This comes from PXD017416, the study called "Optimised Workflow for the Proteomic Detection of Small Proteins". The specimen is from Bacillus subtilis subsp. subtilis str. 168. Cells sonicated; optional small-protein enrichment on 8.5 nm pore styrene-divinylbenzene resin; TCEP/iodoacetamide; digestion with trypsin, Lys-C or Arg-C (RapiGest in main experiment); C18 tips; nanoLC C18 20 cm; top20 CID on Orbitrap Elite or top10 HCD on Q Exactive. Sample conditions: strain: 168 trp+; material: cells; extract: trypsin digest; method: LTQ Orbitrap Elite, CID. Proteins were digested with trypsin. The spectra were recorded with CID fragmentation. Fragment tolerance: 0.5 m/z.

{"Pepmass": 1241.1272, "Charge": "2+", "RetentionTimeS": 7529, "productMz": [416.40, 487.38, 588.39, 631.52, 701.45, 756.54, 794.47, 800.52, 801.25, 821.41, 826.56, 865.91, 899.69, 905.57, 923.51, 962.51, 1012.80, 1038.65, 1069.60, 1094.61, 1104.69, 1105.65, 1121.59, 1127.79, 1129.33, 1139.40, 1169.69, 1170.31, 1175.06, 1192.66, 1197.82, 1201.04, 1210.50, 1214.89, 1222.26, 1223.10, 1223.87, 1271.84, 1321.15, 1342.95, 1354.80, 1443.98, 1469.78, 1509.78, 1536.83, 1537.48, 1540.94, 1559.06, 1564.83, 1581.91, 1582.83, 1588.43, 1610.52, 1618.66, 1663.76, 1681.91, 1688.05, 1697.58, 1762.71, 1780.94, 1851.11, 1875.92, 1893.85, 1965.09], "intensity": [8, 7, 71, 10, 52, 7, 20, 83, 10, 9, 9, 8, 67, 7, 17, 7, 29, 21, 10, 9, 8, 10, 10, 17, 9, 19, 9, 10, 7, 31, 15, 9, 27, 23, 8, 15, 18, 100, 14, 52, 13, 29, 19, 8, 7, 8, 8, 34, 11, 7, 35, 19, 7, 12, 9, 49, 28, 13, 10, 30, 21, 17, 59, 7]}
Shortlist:
1. (+57.02)-ITGTSNYEDTAGSDIVVITAGIAR: fair
Precursor neutral mass: 2480.240 Da
Peaks accounted for: 416.40 y4+; 487.38 y5+; 588.39 y6+; 701.45 y7+; 800.52 y8+; 899.69 y9+; 1012.80 y10+; 1127.79 y11+; 1214.89 y12+; 1271.84 y13+; 1342.95 y14+; 1443.98 y15+; 1559.06 y16+; 1688.05 y17+; 1851.11 y18+; 1965.09 y19+; 1105.65 y22++; 631.52 b6+; 794.47 b7+; 923.51 b8+; 1038.65 b9+; 1354.80 b13+; 1469.78 b14+; 1582.83 b15+; 1681.91 b16+; 1780.94 b17+; 1893.85 b18+; 1197.82 y12-NH3+; 1540.94 y16-H2O+; 905.57 b8-H2O+; 1121.59 b10-H2O+; 1192.66 b11-H2O+; 1564.83 b15-H2O+